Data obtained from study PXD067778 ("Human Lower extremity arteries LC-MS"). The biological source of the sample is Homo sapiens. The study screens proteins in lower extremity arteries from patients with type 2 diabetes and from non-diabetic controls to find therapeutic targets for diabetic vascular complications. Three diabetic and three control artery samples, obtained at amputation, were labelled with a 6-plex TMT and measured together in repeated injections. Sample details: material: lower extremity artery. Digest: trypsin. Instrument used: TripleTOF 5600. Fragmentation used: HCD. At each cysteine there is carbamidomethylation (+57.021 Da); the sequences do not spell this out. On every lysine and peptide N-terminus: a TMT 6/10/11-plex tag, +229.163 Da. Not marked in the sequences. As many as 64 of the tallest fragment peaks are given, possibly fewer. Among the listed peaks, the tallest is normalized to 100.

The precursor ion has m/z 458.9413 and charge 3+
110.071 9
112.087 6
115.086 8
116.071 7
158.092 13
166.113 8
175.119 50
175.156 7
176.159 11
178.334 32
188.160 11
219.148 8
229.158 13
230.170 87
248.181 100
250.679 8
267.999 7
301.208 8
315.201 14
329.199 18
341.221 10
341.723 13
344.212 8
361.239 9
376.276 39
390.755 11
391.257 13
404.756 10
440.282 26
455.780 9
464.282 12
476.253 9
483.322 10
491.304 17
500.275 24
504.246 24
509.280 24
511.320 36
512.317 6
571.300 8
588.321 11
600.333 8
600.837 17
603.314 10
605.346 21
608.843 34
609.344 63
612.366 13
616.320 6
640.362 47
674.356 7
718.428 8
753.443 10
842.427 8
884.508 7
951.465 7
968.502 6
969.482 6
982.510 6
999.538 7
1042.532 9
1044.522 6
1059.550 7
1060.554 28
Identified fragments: 112.087: immonium R-NH3; 229.158: b2++; 230.170: intact tag; 301.208: b1; 329.199: b4++; 376.276: y1; 440.282: b2-NH3; 491.304: y2; 500.275: b7++; 511.320: b3-NH3; 588.321: y3-NH3; 605.346: y3; 640.362: b4-NH3; 718.428: y4; 753.443: b5-NH3; 884.508: b6; 982.510: b7-NH3; 999.538: b7
ID: ARAELNDK
P(correct): 0.99
Mass error: -0.9 ppm
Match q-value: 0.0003
Observed mass: 1373.802 Da
Stretches of unproven order: A3-E4